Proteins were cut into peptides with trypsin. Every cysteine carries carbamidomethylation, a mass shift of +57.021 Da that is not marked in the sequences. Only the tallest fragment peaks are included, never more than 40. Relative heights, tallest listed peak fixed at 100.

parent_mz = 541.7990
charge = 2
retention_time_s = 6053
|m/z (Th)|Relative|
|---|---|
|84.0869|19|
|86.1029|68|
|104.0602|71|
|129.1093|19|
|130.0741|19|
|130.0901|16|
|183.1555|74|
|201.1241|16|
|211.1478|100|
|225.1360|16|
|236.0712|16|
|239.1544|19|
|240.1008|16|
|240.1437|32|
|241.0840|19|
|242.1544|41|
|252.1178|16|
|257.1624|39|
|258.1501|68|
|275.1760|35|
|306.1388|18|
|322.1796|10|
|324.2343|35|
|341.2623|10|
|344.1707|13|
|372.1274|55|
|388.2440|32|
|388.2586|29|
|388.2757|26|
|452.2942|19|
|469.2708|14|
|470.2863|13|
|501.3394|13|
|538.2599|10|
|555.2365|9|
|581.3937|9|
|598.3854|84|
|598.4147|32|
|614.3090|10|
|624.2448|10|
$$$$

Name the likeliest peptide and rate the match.
[Gln->pyro-Glu]-QEMLPIIQK
Reliability: almost certain
Close rivals: -

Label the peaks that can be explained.
130.09 is y(1)-NH3; 241.08 is b(2); 257.16 is y(2)-H2O; 258.15 is y(2)-NH3; 275.18 is y(2); 324.23 is LPI internal; 372.13 is b(3); 388.26 is y(3); 452.29 is PIIQ internal; 501.34 is y(4); 581.39 is y(5)-NH3; 598.39 is y(5)

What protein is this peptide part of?
ATP-dependent nuclease subunit B (DD776_01840, A0A496JEK9, Helicobacter pylori), residues 315 to 323; it is shared, with other genes numbering 9.

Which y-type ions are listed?
y2, y3, y4 and y5.

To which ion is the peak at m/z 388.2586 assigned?
For m/z 388.2586, the assignment is y(3): the last 3 residues (IQK), charge 1+.